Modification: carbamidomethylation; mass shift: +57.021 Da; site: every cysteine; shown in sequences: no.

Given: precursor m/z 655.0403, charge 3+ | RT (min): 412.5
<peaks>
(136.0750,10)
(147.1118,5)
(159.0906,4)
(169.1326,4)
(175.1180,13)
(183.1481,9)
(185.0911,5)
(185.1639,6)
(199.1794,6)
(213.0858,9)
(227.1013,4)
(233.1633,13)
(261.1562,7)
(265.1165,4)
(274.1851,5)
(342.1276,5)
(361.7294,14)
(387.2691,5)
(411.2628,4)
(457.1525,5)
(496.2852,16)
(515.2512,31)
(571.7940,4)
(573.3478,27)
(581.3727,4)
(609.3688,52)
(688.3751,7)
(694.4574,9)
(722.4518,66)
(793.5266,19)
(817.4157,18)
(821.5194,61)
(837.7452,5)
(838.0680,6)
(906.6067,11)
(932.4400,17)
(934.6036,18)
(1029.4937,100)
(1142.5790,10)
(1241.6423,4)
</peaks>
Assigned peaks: 175.1180 [y1] | 274.1851 [y2] | 387.2691 [y3] | 573.3478 [y4] | 688.3751 [y5] | 817.4157 [y6] | 932.4400 [y7] | 1029.4937 [y8] | 515.2512 [y8²⁺] | 1142.5790 [y9] | 571.7940 [y9²⁺] | 1241.6423 [y10] | 496.2852 [b4] | 609.3688 [b5] | 722.4518 [b6] | 361.7294 [b6²⁺] | 821.5194 [b7] | 411.2628 [b7²⁺] | 934.6036 [b8] | 581.3727 [a5] | 694.4574 [a6] | 793.5266 [a7] | 906.6067 [a8] | 185.0911 [internal PD-CO] | 213.0858 [internal PD] | 227.1013 [internal PE] | 342.1276 [internal PDE] | 457.1525 [internal PDED] | 159.0906 [immonium W]
Best candidate: RIPEIIVLPDEDWIVR, 0.99
Modifications: none | Molecular formula: C91H147N23O25 | Theoretical neutral mass: 1962.0938 Da | Precursor error: +2.7 ppm | Bond coverage: 12 of 15 | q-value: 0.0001 | Residues the ladder does not order: R1-E4

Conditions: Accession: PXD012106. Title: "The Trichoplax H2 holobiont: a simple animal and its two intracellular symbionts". Species sampled: Trichoplax sp. H2. Proteins were digested with trypsin. Fragment spectra were generated by HCD and measured on Q Exactive.